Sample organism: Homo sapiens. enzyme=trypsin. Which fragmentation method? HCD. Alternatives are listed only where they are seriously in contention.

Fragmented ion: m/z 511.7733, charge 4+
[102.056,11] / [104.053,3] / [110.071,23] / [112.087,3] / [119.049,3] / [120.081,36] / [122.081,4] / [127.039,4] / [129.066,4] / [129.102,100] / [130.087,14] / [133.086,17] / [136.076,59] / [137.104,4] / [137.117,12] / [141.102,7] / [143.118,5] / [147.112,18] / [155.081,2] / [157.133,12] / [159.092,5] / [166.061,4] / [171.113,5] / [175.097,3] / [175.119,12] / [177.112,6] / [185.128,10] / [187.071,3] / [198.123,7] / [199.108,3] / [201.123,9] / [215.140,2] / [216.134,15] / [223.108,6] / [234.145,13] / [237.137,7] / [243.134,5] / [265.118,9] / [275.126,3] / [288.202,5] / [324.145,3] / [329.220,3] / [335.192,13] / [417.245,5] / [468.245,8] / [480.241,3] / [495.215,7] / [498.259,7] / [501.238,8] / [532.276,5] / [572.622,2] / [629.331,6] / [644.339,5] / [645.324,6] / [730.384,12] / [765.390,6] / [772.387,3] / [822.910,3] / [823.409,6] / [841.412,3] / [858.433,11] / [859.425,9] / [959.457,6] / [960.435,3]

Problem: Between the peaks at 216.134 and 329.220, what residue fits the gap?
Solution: For a gap of 113.086, the match is leucine or isoleucine (L/I), with residue mass 113.084.

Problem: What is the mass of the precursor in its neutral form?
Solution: Take the m/z, subtract 1.00728, multiply what remains by 4, and you get 2043.064 Da.

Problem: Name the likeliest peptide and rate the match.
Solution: SKIADGSVKREDIFYTSK [very strong]

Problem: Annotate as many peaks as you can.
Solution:
102.06 imm(E)
112.09 imm(R-NH3)
120.08 imm(F)
129.10 y1-H2O
130.09 y1-NH3
136.08 imm(Y)
147.11 y1
159.09 y3-H2O^2
198.12 b2-H2O
199.11 b2-NH3
216.13 b2
234.15 y2
329.22 b3
335.19 y3
480.24 y4-H2O
498.26 y4
572.62 y15^3
645.32 y5
765.39 y13^2
822.91 y14^2
858.43 y15^2

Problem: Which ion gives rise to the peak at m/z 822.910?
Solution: That's y14^2 at m/z 822.910, in other words the last 14 residues (DGSVKREDIFYTSK), charge 2+.